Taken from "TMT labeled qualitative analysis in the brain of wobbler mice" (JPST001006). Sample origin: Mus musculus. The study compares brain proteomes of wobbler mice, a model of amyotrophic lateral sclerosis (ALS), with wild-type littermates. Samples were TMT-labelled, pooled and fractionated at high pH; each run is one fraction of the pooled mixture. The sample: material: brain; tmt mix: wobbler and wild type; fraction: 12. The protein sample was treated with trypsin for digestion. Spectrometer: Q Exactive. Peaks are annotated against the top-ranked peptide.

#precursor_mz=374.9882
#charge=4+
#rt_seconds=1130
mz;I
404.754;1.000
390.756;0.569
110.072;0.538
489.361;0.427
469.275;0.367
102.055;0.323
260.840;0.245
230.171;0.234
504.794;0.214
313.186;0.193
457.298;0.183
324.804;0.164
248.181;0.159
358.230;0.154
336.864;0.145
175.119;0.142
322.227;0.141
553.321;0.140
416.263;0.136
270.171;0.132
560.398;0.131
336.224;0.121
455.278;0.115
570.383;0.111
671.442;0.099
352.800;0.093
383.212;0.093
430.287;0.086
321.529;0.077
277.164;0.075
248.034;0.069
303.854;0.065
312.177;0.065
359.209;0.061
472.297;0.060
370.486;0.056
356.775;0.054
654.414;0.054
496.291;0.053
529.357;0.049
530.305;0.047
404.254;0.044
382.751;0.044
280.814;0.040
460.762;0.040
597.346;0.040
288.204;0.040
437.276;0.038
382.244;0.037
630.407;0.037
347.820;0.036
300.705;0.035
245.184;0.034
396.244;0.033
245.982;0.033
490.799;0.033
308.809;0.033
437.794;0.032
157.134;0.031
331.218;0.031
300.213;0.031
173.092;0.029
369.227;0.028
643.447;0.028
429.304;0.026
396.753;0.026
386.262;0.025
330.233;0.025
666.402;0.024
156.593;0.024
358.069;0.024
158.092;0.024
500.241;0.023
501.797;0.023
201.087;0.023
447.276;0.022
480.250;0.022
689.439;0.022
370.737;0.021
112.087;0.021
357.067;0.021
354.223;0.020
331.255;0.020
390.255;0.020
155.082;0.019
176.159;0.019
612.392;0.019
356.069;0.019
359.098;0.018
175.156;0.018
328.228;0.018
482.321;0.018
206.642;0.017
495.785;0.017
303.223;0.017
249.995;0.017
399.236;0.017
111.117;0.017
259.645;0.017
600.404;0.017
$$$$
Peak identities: 102.055: E immonium, 110.072: H immonium, 112.087: R-NH3 immonium, 155.082: internal-TA-H2O, 173.092: internal-TA, 201.087: internal-EA, 230.171: cleaved tag, 245.184: y2 2+, 270.171: b5 3+, 300.705: b3 2+, 313.186: b6 3+, 336.224: b4 2+, 336.864: b7 3+, 370.486: precursor-H2O 4+, 370.737: precursor-H2O 4+ iso1, 396.244: b5-NH3 2+, 404.754: b5 2+, 460.762: b6-NH3 2+, 469.275: b6 2+, 489.361: y2, 495.785: b7-H2O 2+, 504.794: b7 2+, 560.398: y3, 600.404: b3, 643.447: a4, 654.414: b4-NH3, 671.442: b4, 689.439: y4
Likeliest peptide: (tmt)-RITAHEALK(tmt)
Posterior probability: 0.85
PTMs: a TMT 6/10/11-plex tag on the N-terminus and a TMT 6/10/11-plex tag on K9
Formula: C61[13C]8H119N17[15N]2O17
Intensity explained: 50%
Precursor neutral mass: 1495.924 Da